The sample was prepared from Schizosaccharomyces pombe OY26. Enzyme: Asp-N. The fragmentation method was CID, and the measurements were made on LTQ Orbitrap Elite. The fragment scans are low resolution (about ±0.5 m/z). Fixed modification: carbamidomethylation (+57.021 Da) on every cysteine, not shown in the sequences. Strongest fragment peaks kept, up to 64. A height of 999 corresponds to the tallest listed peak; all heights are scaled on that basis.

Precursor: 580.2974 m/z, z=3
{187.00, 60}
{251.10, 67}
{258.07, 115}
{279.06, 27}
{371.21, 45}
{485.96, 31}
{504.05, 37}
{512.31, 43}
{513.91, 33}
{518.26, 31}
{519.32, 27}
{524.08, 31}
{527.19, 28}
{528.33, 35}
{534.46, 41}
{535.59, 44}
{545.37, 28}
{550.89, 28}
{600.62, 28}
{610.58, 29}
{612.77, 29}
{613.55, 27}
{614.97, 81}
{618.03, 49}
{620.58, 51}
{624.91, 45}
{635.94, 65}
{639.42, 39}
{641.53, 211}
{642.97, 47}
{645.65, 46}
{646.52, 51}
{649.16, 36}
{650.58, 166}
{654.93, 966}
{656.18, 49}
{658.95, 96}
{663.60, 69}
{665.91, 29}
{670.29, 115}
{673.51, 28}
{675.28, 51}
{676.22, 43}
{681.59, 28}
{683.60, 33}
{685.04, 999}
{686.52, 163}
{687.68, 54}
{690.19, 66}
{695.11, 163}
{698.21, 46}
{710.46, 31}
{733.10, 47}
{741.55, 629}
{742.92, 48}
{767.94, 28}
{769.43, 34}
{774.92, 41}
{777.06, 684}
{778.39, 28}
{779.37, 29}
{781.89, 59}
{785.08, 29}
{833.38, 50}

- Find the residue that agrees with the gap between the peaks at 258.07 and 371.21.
  gap=113.14; residue=leucine or isoleucine (L/I); residue mass=113.08

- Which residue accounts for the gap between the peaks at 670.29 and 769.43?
  The residue matching the gap of 99.14 is valine (V), residue mass 99.07.

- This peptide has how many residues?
  15 amino acid residues.

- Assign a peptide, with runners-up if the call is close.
  DAALSINREVLCYSK - 99%

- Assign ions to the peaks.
  187.00 → b2
258.07 → b3
371.21 → b4
641.53 → y10 2+
670.29 → y5
685.04 → y11 2+
741.55 → y12 2+
769.43 → y6
777.06 → y13 2+

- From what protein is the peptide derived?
  Fatty acid synthase subunit alpha (fas2, Q10289), residues 70 to 84.

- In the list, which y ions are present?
  y5, y6, y10, y11, y12 and y13.

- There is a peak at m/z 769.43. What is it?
  m/z 769.43 corresponds to y6, i.e. the last 6 residues (VLCYSK), charge 1+.